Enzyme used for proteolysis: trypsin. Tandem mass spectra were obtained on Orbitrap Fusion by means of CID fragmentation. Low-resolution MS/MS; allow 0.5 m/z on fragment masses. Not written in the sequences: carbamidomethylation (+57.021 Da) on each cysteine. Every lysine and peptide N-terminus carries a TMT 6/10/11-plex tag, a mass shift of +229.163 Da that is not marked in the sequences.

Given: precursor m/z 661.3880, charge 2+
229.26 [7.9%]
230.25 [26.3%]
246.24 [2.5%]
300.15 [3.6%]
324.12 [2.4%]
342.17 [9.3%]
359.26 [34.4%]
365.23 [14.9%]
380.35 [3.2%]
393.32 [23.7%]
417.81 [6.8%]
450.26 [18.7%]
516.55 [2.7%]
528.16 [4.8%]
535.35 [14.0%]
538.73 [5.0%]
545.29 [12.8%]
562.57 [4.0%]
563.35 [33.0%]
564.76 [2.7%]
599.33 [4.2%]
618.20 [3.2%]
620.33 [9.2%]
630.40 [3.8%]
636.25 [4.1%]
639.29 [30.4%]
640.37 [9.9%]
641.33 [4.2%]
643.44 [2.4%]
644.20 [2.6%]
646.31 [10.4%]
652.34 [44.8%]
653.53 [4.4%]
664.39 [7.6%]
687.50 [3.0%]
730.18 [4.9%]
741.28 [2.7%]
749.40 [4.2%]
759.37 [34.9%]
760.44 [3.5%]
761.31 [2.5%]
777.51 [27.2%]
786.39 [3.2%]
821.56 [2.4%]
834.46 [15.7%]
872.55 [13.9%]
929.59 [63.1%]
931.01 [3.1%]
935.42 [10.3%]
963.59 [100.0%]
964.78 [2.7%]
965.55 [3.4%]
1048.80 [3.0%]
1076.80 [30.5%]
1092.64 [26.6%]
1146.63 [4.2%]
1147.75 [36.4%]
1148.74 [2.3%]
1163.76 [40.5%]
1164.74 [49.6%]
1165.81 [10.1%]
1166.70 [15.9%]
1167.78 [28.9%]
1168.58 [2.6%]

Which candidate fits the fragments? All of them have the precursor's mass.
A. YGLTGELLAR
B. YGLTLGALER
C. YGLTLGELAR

The answer is C, YGLTLGELAR.

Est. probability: 99%
Peaks accounted for:
ion	m/z
y(2)	246.24
y(3)-NH3	342.17
y(3)	359.26
a(1)	365.23
y(7)++	380.35
b(1)	393.32
b(2)	450.26
a(3)	535.35
y(5)	545.29
b(3)	563.35
b(4)-H2O	646.31
precursor-H2O++	652.34
b(4)	664.39
y(7)	759.37
y(7) isotope	760.44
b(5)	777.51
b(6)	834.46
y(8)	872.55
y(9)	929.59
b(7)	963.59
b(7) isotope	964.78
b(8)	1076.80
b(9)	1147.75
b(9) isotope	1148.74